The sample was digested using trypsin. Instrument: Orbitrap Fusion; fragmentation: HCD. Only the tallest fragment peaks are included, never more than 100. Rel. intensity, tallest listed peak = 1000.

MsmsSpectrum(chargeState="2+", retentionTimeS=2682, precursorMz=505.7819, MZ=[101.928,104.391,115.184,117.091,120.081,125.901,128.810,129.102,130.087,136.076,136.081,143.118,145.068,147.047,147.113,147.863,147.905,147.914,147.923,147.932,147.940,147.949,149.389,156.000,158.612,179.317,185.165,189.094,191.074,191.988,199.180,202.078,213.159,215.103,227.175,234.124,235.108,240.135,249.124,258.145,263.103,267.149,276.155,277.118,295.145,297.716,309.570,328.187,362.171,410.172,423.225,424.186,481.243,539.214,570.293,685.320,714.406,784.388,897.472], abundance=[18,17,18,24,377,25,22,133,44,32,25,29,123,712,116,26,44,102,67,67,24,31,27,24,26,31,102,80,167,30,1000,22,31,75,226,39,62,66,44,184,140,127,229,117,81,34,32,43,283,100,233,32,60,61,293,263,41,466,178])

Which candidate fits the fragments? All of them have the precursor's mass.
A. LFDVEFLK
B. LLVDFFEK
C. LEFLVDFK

LLVDFFEK (B). Ion matches (b and y): 2 for A, 8 for B and 2 for C.

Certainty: 99%
Fragment matches: 199.18 = a(2), 784.39 = y(6), 120.08 = F immonium, 570.29 = y(4), 362.17 = internal VDF, 685.32 = y(5), 423.23 = y(3), 276.16 = y(2), 227.18 = b(2), 258.15 = y(2)-H2O, 897.47 = y(7), 263.10 = internal DF, 129.10 = y(1)-H2O, 267.15 = internal FF-CO, 277.12 = internal FE, 147.11 = y(1), 185.17 = internal LV-CO, 410.17 = internal DFF, 295.15 = internal FF, 215.10 = internal VD, 235.11 = internal DF-CO, 539.21 = internal DFFE, 130.09 = y(1)-NH3, 249.12 = internal FE-CO, 328.19 = internal LVD, 424.19 = internal FFE, 213.16 = internal LV